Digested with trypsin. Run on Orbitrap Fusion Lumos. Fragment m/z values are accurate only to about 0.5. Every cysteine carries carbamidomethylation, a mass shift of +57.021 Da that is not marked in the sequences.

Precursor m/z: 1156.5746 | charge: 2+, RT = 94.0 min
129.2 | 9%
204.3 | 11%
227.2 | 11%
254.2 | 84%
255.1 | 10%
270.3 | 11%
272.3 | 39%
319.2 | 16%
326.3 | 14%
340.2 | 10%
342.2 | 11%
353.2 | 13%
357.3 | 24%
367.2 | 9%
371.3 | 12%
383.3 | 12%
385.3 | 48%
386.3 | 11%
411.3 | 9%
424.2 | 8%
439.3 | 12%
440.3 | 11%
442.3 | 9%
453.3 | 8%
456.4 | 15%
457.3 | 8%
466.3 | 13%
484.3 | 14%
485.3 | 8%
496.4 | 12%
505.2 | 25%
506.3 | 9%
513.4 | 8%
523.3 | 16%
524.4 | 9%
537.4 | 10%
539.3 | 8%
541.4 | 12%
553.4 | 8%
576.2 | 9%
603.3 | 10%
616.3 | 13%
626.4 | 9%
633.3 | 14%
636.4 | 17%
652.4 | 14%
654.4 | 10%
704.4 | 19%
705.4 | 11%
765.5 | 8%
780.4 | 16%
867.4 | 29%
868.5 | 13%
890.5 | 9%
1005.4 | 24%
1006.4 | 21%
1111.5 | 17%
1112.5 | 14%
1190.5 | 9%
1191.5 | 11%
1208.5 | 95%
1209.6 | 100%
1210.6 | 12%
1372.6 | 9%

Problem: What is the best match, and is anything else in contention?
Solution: GTLLVGLEGTYPPFSFQGEDGK
Conf.: very high

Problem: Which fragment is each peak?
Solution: y2 204.3, y3 319.2, y5 505.2, y6 633.3, y7 780.4, y8 867.4, y10 1111.5, y11 1208.5, b3 272.3, b4 385.3, b5 484.3, b6 541.4, b7 654.4, y1-18 129.2, y6-17 616.3, y11-17 1191.5, b3-18 254.2, b4-18 367.2, b5-18 466.3, b6-18 523.3, b7-18 636.4, b8-18 765.5, a4 357.3, a5 456.4, a6 513.4, a7 626.4, b4 M+1 386.3, y5 M+1 506.3, y8 M+1 868.5, y10 M+1 1112.5

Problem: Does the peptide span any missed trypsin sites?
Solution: The peptide contains none.

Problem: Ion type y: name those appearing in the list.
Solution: y2, y3, y5, y6, y7, y8, y10 and y11.

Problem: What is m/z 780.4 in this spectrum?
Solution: The annotation at m/z 780.4 is y7, which stands for the last 7 residues (FQGEDGK), charge 1+.

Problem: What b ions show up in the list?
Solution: b3, b4, b5, b6 and b7.